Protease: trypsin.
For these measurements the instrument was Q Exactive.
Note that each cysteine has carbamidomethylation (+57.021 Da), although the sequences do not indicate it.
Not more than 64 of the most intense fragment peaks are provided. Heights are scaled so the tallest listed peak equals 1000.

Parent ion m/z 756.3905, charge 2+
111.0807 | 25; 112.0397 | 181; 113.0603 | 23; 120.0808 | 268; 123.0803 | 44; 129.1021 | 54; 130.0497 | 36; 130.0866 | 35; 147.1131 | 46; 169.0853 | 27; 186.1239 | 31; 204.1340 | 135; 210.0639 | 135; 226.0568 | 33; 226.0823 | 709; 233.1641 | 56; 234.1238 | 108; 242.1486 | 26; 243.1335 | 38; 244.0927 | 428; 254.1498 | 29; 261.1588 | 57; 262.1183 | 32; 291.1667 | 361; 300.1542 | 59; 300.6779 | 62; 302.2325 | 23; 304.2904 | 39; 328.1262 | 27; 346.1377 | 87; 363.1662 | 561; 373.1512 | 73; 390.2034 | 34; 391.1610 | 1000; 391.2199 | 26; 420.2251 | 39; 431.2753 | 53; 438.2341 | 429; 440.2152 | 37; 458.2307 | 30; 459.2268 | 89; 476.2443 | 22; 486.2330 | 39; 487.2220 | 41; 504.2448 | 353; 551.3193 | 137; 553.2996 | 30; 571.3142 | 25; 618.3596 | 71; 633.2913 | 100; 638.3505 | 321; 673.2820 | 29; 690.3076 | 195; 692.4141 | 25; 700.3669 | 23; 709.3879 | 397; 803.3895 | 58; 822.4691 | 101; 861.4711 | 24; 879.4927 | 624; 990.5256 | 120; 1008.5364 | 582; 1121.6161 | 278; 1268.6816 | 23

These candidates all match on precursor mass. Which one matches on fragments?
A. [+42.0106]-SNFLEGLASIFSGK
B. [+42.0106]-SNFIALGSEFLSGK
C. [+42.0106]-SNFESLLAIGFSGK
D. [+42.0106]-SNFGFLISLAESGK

Candidate A. Tally of matched b and y ions: 19 for A, 11 for B, 9 for C and 8 for D.

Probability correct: 99%
Assignments: 391.1610 [b(3)], 226.0823 [b(2)-H2O], 879.4927 [y(9)], 1008.5364 [y(10)], 363.1662 [a(3)], 438.2341 [y(4)], 244.0927 [b(2)], 709.3879 [y(7)], 291.1667 [y(3)], 504.2448 [b(4)], 638.3505 [y(6)], 1121.6161 [y(11)], 120.0808 [F immonium], 690.3076 [b(6)], 551.3193 [y(5)], 204.1340 [y(2)], 990.5256 [y(10)-H2O], 234.1238 [int(NF-CO)], 822.4691 [y(8)], 633.2913 [b(5)], 373.1512 [b(3)-H2O], 300.1542 [int(LEG)], 803.3895 [b(7)], 261.1588 [int(FL)], 233.1641 [int(FL-CO)], 129.1021 [y(1)-H2O], 147.1131 [y(1)], 487.2220 [b(4)-NH3], 486.2330 [b(4)-H2O], 420.2251 [y(4)-H2O], 243.1335 [int(LE)], 130.0497 [b(1)], 130.0866 [y(1)-NH3], 390.2034 [int(FLE)], 262.1183 [int(NF)], 186.1239 [y(2)-H2O], 673.2820 [b(6)-NH3], 242.1486 [int(GLA)], 1268.6816 [y(12)]